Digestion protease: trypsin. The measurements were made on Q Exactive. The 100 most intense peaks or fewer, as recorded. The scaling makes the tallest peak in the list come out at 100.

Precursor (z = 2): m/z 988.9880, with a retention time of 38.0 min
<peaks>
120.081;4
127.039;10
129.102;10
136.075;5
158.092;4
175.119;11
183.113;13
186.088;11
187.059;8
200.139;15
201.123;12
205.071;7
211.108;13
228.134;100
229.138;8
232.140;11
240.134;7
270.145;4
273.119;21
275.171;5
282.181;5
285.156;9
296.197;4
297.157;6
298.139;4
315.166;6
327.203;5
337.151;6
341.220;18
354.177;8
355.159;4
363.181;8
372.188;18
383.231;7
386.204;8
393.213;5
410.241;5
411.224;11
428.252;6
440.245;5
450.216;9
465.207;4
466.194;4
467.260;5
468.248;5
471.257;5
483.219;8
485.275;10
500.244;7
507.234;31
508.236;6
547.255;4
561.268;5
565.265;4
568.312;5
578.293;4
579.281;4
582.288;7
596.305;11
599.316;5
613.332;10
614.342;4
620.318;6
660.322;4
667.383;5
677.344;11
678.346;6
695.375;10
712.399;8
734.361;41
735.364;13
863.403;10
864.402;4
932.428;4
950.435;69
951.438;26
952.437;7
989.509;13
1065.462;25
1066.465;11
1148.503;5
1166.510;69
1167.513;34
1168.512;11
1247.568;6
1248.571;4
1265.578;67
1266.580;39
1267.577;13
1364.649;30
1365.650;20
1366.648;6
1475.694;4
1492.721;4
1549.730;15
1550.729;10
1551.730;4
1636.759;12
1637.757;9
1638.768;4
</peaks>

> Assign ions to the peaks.
y1 +R 175.119
y2 +G 232.140
y3 +M 363.181
y4 +S 450.216
y5 +G 507.234
y6 +I 620.318
y7 +G 677.344
y8 +G 734.361
y9 +E 863.403
y10 +S 950.435
y11 +D 1065.462
y12 +T 1166.510
y13 +V 1265.578
y14 +V 1364.649
y16 +GQ 1549.730
y17 +S 1636.759
b2 +LN 228.134
b3 +L 341.220
b4 +S 428.252
b5 +G 485.275
b6 +Q 613.332
b7 +V 712.399
y1-NH3 158.092
y12-H2O 1148.503
y13-H2O 1247.568
b2-NH3 211.108
b4-H2O 410.241
b4-NH3 411.224
b5-H2O 467.260
b5-NH3 468.248
b6-NH3 596.305
b7-NH3 695.375
a2 200.139
internal-LS-H2O 183.113
internal-GQ 186.088
internal-LS 201.123
internal-SGQ 273.119
internal-GQV 285.156
internal-NLS-H2O 297.157
internal-NLS 315.166
internal-QVV 327.203
internal-NLSG 372.188
internal-LSGQ 386.204
b2 iso1 229.138
y5 iso1 508.236
y7 iso1 678.346
y8 iso1 735.364
y9 iso1 864.402
y10 iso1 951.438
y10 iso2 952.437
y11 iso1 1066.465
y12 iso1 1167.513
y12 iso2 1168.512
y13-H2O iso1 1248.571
y13 iso1 1266.580
y13 iso2 1267.577
y14 iso1 1365.650
y14 iso2 1366.648
y16 iso1 1550.729
y16 iso2 1551.730
y17 iso1 1637.757
y17 iso2 1638.768

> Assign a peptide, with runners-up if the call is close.
LNLSGQVVTDSEGGIGSMGR
Chance of being right: 0.99
Alternative assignments: none in contention